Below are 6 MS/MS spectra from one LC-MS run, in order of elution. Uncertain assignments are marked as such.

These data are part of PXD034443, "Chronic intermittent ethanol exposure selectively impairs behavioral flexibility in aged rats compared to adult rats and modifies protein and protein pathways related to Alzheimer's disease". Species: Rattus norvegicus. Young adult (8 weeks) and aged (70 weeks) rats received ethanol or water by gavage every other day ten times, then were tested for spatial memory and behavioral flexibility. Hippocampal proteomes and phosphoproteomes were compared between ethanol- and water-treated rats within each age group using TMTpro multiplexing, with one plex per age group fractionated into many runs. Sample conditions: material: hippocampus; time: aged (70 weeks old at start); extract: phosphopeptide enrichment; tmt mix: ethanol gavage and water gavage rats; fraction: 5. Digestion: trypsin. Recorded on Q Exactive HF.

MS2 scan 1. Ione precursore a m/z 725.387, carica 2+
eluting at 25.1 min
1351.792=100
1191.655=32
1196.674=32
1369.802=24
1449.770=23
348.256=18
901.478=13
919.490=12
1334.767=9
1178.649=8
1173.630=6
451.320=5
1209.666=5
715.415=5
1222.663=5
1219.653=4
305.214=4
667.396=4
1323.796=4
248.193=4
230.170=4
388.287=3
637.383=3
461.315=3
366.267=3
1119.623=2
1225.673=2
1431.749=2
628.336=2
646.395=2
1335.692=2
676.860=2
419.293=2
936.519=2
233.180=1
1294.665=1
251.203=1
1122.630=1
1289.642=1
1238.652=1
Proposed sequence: (+304.21)-RGQS(+79.97)ADK(+304.21)
Reliability: highly likely, 90%
Taxon: Rattus norvegicus; Measured neutral mass: 1448.759 Da; Order taken from the database: G2-Q3, A5-D6
Ions assigned: y1 451.320, y3 637.383, b1 461.315, b3 646.395, b4-98 715.415, b6-98 901.478, precursor 1449.770, cleaved tag 305.214

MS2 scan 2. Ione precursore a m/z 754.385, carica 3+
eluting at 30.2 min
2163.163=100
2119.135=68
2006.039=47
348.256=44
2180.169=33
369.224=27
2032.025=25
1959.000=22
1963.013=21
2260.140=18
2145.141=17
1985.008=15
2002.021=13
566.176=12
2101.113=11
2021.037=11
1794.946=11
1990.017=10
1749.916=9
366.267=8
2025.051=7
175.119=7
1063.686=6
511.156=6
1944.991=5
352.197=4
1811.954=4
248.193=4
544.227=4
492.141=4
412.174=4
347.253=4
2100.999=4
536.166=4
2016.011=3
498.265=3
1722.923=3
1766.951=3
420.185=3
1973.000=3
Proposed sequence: (+304.21)-RK(+304.21)TSQS(+79.97)EEEEPPR
Reliability: about even, 45%
Other candidates: (+304.21)-RK(+304.21)TS(+79.97)QSEEEEPPR (less likely, 35%); (+304.21)-RK(+304.21)T(+79.97)SQSEEEEPPR (less likely, 10%)
Taxon: Rattus norvegicus; Measured neutral mass: 2260.133 Da
Ions assigned (first sequence): y1 175.119, y3 369.224, y4 498.265, y3-17 352.197, b4-18 1063.686, b10-98 1794.946

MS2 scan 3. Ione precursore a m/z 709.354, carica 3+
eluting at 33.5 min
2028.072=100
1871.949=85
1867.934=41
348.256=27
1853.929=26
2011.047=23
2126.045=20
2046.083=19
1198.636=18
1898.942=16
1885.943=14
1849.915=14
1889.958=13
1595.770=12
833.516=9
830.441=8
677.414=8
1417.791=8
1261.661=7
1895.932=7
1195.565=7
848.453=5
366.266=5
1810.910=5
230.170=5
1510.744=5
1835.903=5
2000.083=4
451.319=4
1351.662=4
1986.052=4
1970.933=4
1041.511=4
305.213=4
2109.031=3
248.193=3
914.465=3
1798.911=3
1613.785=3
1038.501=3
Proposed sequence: (+304.21)-GRS(+79.97)QDYSDRPEK(+304.21)
Reliability: more likely than not, 65%
Other candidates: (+304.21)-GRSQDYS(+79.97)DRPEK(+304.21) (less likely, 25%)
Taxon: Rattus norvegicus; Measured neutral mass: 2125.040 Da
Ions assigned (first sequence): y1 451.319, y3 677.414, y4 833.516, y7 1198.636, y10-98 1510.744, b5-98 830.441, b8-98 1195.565, b9-98 1351.662, precursor 2126.045, cleaved tag 305.213

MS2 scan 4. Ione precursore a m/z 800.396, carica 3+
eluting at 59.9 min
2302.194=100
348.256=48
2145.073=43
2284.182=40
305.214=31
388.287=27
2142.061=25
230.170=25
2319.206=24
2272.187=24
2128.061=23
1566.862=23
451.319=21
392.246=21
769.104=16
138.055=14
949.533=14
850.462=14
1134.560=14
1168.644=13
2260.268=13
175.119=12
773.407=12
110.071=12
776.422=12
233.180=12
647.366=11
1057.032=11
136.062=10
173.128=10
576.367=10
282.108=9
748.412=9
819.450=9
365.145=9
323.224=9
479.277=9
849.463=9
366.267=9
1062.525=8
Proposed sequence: (+304.21)-SALQDEADK(+304.21)PY(+79.97)SSGSR
Reliability: about even, 50%
Other candidates: (+304.21)-SALQDEADK(+304.21)PYSS(+79.97)GSR (less likely, 15%); (+304.21)-SALQDEADK(+304.21)PYS(+79.97)SGSR (less likely, 15%); (+304.21)-SALQDEADK(+304.21)PYSSGS(+79.97)R (less likely, 10%)
Taxon: Rattus norvegicus; Measured neutral mass: 2398.166 Da
Ions assigned (first sequence): y1 175.119, b1 392.246, b3 576.367, b5 819.450, b8 1134.560, b9 1566.862, cleaved tag 305.214

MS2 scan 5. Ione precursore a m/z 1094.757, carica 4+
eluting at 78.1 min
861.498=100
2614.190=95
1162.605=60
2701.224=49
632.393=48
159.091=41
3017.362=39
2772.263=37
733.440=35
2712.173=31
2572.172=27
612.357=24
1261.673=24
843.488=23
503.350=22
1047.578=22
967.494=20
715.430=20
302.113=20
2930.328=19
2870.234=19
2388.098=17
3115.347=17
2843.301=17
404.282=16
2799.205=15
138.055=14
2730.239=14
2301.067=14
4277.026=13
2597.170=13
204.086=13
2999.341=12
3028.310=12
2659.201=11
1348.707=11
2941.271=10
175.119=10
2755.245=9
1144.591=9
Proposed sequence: (+304.21)-VVETQWDVSSAASPESPQEC(+57.02)ARPEEPAS(+79.97)PEEPPSRR
Reliability: highly likely, 85%
Other candidates: (+304.21)-VVETQWDVSSAASPES(+79.97)PQEC(+57.02)ARPEEPASPEEPPSRR (less likely, 15%)
Taxon: Rattus norvegicus; Measured neutral mass: 4374.999 Da; Order taken from the database: P14-S28, P29-E31, P32-R35
Ions assigned (first sequence): y1 175.119, y5 612.357, y8 967.494, y23 2712.173, y24 2799.205, y25 2870.234, y26 2941.271, y27 3028.310, y28 3115.347, b1 404.282, b2 503.350, b3 632.393, b4 733.440, b5 861.498, b6 1047.578, b7 1162.605, b8 1261.673, b9 1348.707, y20-98 2301.067, y21-98 2388.098, y23-98 2614.190, y24-98 2701.224, y25-98 2772.263, y26-98 2843.301, y27-98 2930.328, y28-98 3017.362, b4-18 715.430, b5-18 843.488, b7-18 1144.591, internal WD 302.113, imm(W) 159.091

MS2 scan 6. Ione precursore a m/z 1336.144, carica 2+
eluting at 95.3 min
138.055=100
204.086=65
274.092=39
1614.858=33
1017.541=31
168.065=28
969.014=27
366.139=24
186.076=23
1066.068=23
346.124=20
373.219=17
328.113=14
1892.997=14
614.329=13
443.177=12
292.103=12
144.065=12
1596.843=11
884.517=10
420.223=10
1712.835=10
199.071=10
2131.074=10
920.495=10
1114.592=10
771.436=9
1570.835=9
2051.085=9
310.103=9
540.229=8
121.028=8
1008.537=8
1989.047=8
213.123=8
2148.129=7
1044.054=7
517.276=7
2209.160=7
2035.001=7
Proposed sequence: (+42.01)-SSEPPPPPQPPTHQTS(+79.97)IGLLDTPR
Reliability: about even, 55%
Other candidates: (+42.01)-SSEPPPPPQPPTHQT(+79.97)SIGLLDTPR (less likely, 25%); (+42.01)-SSEPPPPPQPPT(+79.97)HQTSIGLLDTPR (less likely, 10%)
Taxon: Rattus norvegicus; Measured neutral mass: 2670.273 Da
Ions assigned (first sequence): y3 373.219, y7 771.436, y8 884.517, y15 1712.835, y18 2035.001, b3 346.124, b4 443.177, b5 540.229, y15-98 1614.858, y17-98^2 920.495, y18-98^2 969.014, y19-98^2 1017.541, y20-98^2 1066.068, y21-98^2 1114.592, b2-18 199.071, b3-18 328.113, internal PPPQ 420.223, internal PPPPQ 517.276, internal PPPPPQ 614.329